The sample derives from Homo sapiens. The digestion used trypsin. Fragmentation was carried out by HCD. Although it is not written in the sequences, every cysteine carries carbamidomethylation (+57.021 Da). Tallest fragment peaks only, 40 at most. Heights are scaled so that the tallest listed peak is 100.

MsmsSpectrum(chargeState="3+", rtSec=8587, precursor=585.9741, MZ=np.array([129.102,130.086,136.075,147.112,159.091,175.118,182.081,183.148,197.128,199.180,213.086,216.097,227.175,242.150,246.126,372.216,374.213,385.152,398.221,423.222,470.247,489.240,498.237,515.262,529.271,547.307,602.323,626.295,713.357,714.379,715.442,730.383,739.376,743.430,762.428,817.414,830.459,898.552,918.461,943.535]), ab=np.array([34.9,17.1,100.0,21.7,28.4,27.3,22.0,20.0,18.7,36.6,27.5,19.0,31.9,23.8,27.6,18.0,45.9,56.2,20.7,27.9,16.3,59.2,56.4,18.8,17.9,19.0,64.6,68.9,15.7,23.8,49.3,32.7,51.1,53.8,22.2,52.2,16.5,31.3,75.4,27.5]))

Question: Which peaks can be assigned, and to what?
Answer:
mz,ion
175.118,y1
216.097,int SQ
242.150,int IQ
374.213,y3
385.152,b3
489.240,y4
498.237,b4
602.323,y5
626.295,b5
713.357,y6-NH3
730.383,y6
739.376,b6
817.414,y7
918.461,y8

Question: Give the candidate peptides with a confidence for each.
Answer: [+42.0106]-PMNIQLVTSQIDAQR
Est. probability: 99%

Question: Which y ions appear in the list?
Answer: y1, y3, y4, y5, y6, y7 and y8.

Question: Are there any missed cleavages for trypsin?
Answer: None present.

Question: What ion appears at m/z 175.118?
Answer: The peak at m/z 175.118 comes from y1, that is, the last residue (R), charge 1+.